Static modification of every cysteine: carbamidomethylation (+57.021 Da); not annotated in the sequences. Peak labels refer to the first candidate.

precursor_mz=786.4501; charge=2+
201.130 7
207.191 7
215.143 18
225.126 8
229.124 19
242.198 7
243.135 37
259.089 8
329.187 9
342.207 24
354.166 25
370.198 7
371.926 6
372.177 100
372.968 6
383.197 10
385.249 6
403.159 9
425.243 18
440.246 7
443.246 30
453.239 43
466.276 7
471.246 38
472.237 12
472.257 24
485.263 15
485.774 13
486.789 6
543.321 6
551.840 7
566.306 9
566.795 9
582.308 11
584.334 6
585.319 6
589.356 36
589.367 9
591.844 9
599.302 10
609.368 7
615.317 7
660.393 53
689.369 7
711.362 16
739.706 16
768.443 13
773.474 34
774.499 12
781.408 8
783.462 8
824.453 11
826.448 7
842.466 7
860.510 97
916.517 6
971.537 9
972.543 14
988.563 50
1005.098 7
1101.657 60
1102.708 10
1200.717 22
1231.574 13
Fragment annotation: no ion series assigned
Candidate: none found
Observed mass: 1570.886 Da

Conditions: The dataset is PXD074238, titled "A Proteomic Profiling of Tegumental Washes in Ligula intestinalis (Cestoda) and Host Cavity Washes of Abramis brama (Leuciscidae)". The proteins had been digested by trypsin. Instrument | timsTOF Pro.